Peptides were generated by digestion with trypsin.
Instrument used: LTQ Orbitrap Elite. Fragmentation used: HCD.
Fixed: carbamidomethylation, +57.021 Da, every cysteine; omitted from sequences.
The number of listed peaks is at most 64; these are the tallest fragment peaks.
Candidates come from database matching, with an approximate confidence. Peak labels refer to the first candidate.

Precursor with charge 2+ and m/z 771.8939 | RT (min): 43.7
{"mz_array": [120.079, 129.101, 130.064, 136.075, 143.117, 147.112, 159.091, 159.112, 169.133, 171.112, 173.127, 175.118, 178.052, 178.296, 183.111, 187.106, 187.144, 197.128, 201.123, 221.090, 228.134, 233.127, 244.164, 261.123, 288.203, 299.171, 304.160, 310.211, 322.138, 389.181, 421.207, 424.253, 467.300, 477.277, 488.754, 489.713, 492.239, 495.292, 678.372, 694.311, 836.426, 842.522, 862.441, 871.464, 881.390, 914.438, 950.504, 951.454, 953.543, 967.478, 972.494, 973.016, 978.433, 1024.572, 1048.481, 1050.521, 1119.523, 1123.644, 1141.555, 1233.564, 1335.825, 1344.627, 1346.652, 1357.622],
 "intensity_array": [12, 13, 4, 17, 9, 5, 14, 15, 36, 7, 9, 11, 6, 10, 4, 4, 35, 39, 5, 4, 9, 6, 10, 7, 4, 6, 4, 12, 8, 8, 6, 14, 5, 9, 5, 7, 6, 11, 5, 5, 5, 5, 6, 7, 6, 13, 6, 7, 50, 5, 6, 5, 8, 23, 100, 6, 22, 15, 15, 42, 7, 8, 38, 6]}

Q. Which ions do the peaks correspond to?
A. {"y8": 1048.481, "y10": 1233.564, "b2": 197.128, "y11": 1346.652, "a2": 169.133, "y9": 1119.523, "b4": 424.253, "imm. W": 159.091, "b3": 310.211, "imm. F": 120.079, "b5": 495.292, "y1": 175.118, "int. IN": 228.134, "b5-H2O": 477.277, "int. INA": 299.171, "y5": 694.311, "y2": 304.160}

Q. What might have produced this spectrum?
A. PVINAPAWFNEER
Probability: 90%

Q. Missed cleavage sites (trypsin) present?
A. None.